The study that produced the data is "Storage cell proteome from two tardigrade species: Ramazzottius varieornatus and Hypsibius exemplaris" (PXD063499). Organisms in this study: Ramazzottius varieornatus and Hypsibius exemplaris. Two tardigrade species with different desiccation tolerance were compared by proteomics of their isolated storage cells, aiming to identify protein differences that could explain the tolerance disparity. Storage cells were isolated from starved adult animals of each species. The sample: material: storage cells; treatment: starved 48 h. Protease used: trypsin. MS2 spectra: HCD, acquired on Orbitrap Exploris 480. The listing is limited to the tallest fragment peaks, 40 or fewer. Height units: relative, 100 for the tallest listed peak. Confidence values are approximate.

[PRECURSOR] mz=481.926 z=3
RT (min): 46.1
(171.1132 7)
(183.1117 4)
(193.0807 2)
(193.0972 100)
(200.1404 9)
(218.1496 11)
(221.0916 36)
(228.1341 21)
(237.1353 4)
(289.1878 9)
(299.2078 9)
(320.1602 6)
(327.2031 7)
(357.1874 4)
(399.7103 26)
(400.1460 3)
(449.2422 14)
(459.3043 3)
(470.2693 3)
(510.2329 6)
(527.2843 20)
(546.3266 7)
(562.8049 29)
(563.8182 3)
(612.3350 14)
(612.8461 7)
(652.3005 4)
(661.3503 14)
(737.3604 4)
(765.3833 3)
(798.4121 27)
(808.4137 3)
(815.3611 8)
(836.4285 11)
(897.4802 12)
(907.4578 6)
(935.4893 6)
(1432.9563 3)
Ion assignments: 218.15 y2 +AK; 289.19 y3 +A; 546.33 y6 +SAV; 661.35 y7 +D; 798.41 y8 +H; 399.71 y8 2+; 897.48 y9 +V; 449.24 y9 2+; 527.28 y11 2+ +GV; 562.80 y12 2+ +A; 612.34 y13 2+ +V; 221.09 b2 +GY; 320.16 b3 +V; 200.14 y2-H2O; 193.10 a2; 171.11 internal VA; 228.13 internal VAG; 237.14 internal VH; 327.20 internal VAGV
What it could be: {"GYVAGVVHDSAVAAK": "almost certain, 99%"}
Formula: C64H102N18O20 | Calculated mass: 1442.7518 Da | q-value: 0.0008 | From protein: LEA5 (RvY_18026-1, A0A1D1W653) | Residues: 299-313 | Taxon: Ramazzottius varieornatus | Measured neutral mass: 1442.756 Da | Peptide ends: one end was not made by the enzyme | Order not shown by the fragments: G1-Y2, G5-V6, S10-V12, A14-K15